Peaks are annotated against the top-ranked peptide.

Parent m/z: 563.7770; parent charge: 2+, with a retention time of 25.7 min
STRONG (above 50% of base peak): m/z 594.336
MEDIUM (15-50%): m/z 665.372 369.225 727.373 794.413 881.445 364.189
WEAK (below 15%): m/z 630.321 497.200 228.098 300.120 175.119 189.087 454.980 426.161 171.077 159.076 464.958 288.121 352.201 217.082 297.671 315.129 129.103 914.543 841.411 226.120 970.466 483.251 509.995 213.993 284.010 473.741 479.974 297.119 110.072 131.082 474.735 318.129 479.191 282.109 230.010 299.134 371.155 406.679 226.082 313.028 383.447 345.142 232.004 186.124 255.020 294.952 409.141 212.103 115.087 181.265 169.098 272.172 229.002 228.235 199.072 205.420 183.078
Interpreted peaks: y5 at 594.336 | y6 at 665.372 | y3 at 369.225 | y7 at 794.413 | y8 at 881.445 | b3-H2O at 228.098 | internal TSE-H2O at 300.120 | y1 at 175.119 | internal ST at 189.087 | internal ST-H2O at 171.077 | internal SEA at 288.121 | y3-NH3 at 352.201 | internal SE at 217.082 | y5 2+ at 297.671 | b4-H2O at 315.129 | internal PQ at 226.120 | internal TSE at 318.129 | internal AP at 169.098 | y2 at 272.172 | internal SE-H2O at 199.072
Match: GSTSEAPQPPR
Match confidence: confident, 99%
Calculated monoisotopic mass: 1125.5415 Da; Precursor error: -1.8 ppm; Protein match: Mortality factor 4-like protein 2 (MORF4L2, Q15014); Organism: Homo sapiens; Neutral mass: 1125.539 Da; Order taken from the database: G1-T3, P7-Q8

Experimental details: Sample: Homo sapiens. Precursors were fragmented using HCD.